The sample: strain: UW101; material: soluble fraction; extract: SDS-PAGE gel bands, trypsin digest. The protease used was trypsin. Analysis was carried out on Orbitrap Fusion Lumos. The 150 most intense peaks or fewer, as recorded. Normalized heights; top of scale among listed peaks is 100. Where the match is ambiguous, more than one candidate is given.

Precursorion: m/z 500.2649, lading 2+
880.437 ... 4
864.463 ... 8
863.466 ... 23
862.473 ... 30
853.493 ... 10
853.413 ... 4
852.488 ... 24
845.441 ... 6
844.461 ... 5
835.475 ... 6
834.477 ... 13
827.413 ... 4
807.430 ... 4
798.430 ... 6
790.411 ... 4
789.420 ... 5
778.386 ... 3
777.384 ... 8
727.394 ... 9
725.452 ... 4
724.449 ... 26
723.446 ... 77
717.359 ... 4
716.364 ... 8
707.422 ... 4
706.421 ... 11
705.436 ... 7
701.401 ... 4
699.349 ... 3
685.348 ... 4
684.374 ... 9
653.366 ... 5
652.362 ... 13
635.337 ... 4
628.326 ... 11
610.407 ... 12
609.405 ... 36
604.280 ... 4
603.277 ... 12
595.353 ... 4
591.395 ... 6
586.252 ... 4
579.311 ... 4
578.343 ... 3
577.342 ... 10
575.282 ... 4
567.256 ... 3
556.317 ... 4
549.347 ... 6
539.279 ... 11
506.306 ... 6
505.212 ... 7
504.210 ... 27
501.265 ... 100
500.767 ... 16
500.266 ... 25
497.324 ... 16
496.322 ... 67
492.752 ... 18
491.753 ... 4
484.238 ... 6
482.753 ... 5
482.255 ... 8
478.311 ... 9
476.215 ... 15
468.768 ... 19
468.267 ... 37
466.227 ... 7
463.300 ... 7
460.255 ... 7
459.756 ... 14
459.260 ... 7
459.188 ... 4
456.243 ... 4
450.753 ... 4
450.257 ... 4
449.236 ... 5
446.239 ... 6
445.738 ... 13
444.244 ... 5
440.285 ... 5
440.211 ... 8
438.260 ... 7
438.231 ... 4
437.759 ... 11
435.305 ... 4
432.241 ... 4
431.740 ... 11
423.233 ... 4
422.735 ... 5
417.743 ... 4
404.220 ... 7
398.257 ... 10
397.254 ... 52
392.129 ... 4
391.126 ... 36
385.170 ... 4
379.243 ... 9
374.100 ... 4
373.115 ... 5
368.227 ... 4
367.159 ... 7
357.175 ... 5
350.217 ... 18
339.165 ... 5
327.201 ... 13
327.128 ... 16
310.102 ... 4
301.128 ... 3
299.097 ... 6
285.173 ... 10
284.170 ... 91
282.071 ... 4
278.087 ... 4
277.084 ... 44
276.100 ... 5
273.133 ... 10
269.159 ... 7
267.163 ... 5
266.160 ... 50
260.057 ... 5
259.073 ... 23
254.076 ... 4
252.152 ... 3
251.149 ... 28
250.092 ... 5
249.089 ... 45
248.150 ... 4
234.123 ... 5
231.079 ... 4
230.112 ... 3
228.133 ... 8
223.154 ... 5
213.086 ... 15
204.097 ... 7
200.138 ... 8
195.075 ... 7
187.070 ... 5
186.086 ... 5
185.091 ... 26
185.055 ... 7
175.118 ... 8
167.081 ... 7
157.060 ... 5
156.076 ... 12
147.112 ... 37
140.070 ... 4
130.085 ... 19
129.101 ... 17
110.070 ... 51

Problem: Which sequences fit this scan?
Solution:
1. M(ox)ENIVLHK, very high

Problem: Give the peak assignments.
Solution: 110.070: immonium H; 129.101: y1-H2O; 130.085: y1-NH3; 147.112: y1; 200.138: int NI-CO; 213.086: b2-CH4SO; 223.154: int LH-CO; 228.133: int NI; 249.089: a2; 250.092: a2 M+1; 251.149: int LH; 252.152: int LH M+1; 259.073: b2-H2O; 266.160: y2-H2O; 267.163: y2-H2O M+1; 277.084: b2; 278.087: b2 M+1; 284.170: y2; 285.173: y2 M+1; 327.128: b3-CH4SO; 327.201: int NIV; 339.165: int ENI-H2O; 350.217: int VLH; 357.175: int ENI; 373.115: b3-H2O; 374.100: b3-NH3; 379.243: y3-H2O; 391.126: b3; 392.129: b3 M+1; 397.254: y3; 398.257: y3 M+1; 417.743: y7-H2O++; 440.211: b4-CH4SO; 440.285: int NIVL; 456.243: int ENIV; 463.300: int IVLH; 468.267: prec-CH4SO++; 468.768: prec-CH4SO++ M+1; 476.215: a4; 478.311: y4-H2O; 491.753: prec-NH3++; 496.322: y4; 497.324: y4 M+1; 500.266: prec++; 500.767: prec++ M+1; 504.210: b4; 505.212: b4 M+1; 539.279: b5-CH4SO; 575.282: a5; 586.252: b5-NH3; 603.277: b5; 604.280: b5 M+1; 609.405: y5; 610.407: y5 M+1; 652.362: b6-CH4SO; 653.366: b6-CH4SO M+1; 706.421: y6-NH3; 707.422: y6-NH3 M+1; 716.364: b6; 723.446: y6; 724.449: y6 M+1; 725.452: y6 M+2; 789.420: b7-CH4SO; 834.477: y7-H2O; 835.475: y7-H2O M+1; 852.488: y7; 853.413: b7; 853.493: y7 M+1

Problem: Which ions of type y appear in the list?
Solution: y1, y2, y3, y4, y5, y6 and y7.

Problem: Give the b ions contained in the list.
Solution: b2, b3, b4, b5, b6 and b7.

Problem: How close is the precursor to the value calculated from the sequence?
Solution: Calc. m/z 500.2682, error -6.7 ppm.

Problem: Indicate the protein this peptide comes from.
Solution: Pirin domain protein (Fjoh_1735, A5FJ59), residues 1 to 8.